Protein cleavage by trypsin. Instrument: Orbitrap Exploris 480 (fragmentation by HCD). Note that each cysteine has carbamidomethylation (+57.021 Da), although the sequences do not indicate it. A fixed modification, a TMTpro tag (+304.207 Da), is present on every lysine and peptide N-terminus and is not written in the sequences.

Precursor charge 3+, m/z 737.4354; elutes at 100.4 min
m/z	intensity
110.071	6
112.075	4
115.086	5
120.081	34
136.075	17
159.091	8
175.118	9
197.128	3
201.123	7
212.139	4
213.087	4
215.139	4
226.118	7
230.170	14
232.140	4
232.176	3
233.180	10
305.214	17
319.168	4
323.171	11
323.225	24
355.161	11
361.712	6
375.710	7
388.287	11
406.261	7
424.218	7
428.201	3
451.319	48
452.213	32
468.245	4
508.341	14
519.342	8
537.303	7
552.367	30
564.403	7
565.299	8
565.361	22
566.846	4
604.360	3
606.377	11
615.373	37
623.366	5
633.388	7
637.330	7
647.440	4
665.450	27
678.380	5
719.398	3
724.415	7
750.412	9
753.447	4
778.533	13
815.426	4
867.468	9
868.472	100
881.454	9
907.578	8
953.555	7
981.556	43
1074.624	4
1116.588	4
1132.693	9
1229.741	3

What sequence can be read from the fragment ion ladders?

Precursor neutral mass is 2209.284 Da (m/z 737.4354, charge state 3+).

Starting from water plus a proton (19.018), the y series reads from the C-terminus:
y1 451.319: +432.301 = K(+304.21)
y2 552.367: +101.048 = T
y3 665.450: +113.083 = L/I
y4 778.533: +113.083 = L/I
y5 907.578: +129.045 = E
y7 1132.693: +225.115 = a mass that would fit P + Q
y8 1229.741: +97.048 = P
Intact peptide (MH+) less the final y ion: 980.55 = a stretch of undetermined residues

For the b series, read from the N-terminus and start from a proton (1.007):
b1 406.261: +405.254 = T with the terminal +304.21
b2 519.342: +113.081 = L/I
b3 606.377: +87.035 = S
b4 753.447: +147.070 = F
b5 868.472: +115.025 = D
b6 981.556: +113.084 = L/I

These singly charged ions give only part of the sequence: TLSFDLP[225.115 Da]ELLTK. Each L may be isoleucine.

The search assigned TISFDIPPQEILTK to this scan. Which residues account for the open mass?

The gap of 225.115 is PQ, calculated 225.111.
The peptide's calculated mass is 2209.286 Da.

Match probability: 0.99
What each peak is:
120.081  Imm-F
197.128  int. LT-H2O
201.123  int. IS
215.139  int. LT
226.118  int. PQ
305.214  cleaved tag
323.171  int. PPQ
355.161  int. PQE
406.261  b1
451.319  y1
452.213  int. PPQE
468.245  int. PQEI
519.342  b2
552.367  y2
565.299  int. PPQEI
566.846  y7²⁺
606.377  b3
615.373  y8²⁺
647.440  y3-H2O
665.450  y3
678.380  int. PPQEIL
753.447  b4
778.533  y4
868.472  b5
907.578  y5
953.555  a6
981.556  b6
1132.693  y7
1229.741  y8